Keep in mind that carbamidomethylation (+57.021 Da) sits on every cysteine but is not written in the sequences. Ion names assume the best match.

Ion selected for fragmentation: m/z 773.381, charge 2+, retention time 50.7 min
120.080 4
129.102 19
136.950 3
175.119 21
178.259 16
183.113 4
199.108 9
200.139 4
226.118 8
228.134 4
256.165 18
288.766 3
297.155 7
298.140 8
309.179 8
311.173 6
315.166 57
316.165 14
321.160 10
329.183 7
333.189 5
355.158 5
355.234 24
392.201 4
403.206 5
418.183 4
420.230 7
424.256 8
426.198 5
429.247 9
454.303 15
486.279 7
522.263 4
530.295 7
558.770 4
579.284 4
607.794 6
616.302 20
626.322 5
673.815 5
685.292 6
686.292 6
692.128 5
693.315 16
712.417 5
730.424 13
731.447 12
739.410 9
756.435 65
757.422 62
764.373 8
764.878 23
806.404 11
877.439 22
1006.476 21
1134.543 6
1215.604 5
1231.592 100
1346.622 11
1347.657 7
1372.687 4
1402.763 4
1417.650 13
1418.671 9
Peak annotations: {"175.119": "y1+ +R", "579.284": "y4+ +CLM", "693.315": "y5+ +N", "806.404": "y6+ +I", "877.439": "y7+ +A", "1006.476": "y8+ +E", "1134.543": "y9+ +Q", "1231.592": "y10+ +P", "616.302": "y10++", "1346.622": "y11+ +D", "673.815": "y11++", "1417.650": "y12+ +A", "200.139": "b2+ +KA", "315.166": "b3+ +D", "558.770": "y9-H2O++", "607.794": "y10-NH3++", "183.113": "b2-NH3+", "297.155": "b3-H2O+", "298.140": "b3-NH3+", "522.263": "b5-H2O+", "764.373": "precursor-H2O++", "764.878": "precursor-NH3++", "226.118": "int PQ", "228.134": "int IN", "355.158": "int PQE", "426.198": "int PQEA"}
Leading candidate: KADPQEAINCLMR
Certainty: 0.99
Modified residues: only the fixed ones; Matched intensity: 48%; Cleavages seen: 10 of 12; Protein: Alpha-soluble NSF attachment protein (Napa, Q9DB05); Residues: 94-106; Taxon: Mus musculus

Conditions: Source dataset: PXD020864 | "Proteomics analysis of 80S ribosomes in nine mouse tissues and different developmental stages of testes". The material is from Mus musculus. Sample details: material: kidney; time: adult; extract: 80S ribosome (monosome) proteins. The enzyme used for digestion was trypsin. Mass spectrometer: Orbitrap Fusion Lumos. Fragmentation method: HCD.